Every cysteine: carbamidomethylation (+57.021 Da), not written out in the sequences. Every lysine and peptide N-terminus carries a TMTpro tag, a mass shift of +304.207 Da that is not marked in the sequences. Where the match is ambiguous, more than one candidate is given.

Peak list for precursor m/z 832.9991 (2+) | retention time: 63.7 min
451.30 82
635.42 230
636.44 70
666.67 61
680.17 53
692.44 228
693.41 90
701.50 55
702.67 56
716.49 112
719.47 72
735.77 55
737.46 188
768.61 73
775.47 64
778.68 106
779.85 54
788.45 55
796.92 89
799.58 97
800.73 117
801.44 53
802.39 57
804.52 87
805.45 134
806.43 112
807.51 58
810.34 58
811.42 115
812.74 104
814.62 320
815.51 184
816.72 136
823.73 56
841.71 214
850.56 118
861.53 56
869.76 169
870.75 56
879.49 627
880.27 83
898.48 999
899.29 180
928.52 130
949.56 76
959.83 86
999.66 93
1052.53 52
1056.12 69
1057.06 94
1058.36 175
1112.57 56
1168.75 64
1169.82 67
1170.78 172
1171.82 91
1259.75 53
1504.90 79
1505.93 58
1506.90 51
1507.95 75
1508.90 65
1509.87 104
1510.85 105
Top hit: TFYVIGTQK, good
Molecular formula: C66[13C]14H127N13[15N]4O20
Error: +2.5 ppm
Explained intensity: 14%
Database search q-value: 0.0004
Protein: FERM domain-containing protein 3 (FRMD3, A2A2Y4)
Location: 270-278
Taxon: Homo sapiens
Precursor neutral mass: 1663.984 Da
Labelled peaks: 451.30 -> y1; 737.46 -> y4; 850.56 -> y5; 949.56 -> y6; 1112.57 -> y7; 1259.75 -> y8; 716.49 -> b3; 815.51 -> b4; 928.52 -> b5; 719.47 -> y4-H2O

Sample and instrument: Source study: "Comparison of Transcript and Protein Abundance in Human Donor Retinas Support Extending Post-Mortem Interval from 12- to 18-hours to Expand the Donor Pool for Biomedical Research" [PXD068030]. The specimen is from Homo sapiens. Recorded for this sample: material: retina (macular punch inferior to fovea); mixed in multiplex: post-mortem interval 12 h and 18 h, 7 donors; fraction: high pH fraction 34% acetonitrile. Digestion was done with trypsin. Recorded with CID fragmentation (instrument: Orbitrap Eclipse). Expect fragment mass errors of up to 0.5 m/z.